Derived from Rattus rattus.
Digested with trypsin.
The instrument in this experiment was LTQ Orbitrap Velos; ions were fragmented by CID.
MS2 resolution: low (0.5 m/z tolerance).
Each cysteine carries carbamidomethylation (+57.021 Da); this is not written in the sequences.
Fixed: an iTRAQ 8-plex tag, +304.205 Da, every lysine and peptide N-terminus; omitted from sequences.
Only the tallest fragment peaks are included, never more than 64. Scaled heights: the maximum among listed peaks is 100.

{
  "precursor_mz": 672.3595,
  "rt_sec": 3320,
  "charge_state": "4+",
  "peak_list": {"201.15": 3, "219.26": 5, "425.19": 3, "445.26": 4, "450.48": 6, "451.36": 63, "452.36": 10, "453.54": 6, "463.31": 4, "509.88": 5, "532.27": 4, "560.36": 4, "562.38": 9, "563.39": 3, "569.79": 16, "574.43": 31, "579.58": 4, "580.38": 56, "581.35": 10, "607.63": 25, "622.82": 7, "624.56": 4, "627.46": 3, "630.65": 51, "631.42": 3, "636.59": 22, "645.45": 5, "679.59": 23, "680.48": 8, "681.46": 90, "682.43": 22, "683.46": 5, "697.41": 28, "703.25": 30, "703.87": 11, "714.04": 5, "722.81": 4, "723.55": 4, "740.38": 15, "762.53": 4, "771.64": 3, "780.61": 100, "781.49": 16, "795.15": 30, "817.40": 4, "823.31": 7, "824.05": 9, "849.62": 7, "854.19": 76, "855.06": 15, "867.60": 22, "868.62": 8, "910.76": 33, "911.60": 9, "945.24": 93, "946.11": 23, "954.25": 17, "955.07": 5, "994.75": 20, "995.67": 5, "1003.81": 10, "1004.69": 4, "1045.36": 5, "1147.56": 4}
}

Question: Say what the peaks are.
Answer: 451.36 (y1 +K), 681.46 (y3 +TE), 867.60 (y5 +SV), 703.25 (y16^3), 509.88 (b6^2), 1147.56 (b7 +E), 574.43 (b7^2), 622.82 (b8^2 +P), 679.59 (b9^2 +I), 854.19 (b12^2 +SDF), 910.76 (b13^2 +L), 954.25 (b14^2 +S), 1003.81 (b15^2 +V), 762.53 (y4-18), 849.62 (y5-18), 945.24 (b14-18^2), 994.75 (b15-18^2), 562.38 (b2-18 or y2-18), 580.38 (y2 or b2), 780.61 (y4 or b11^2), 452.36 (y1 isotope), 682.43 (y3 isotope), 868.62 (y5 isotope)

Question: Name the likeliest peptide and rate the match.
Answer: QFHETAEPISDFLSVTEK - 99%

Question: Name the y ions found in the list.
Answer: y1, y3, y5 and y16.

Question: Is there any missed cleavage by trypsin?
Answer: There are none.

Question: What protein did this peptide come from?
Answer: Microtubule-actin cross-linking factor 1 (Macf1, D3ZHV2, Rattus norvegicus), residues 3390 to 3407.

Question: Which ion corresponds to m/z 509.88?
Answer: m/z 509.88 is b6^2: the first 6 residues (QFHETA), charge 2+.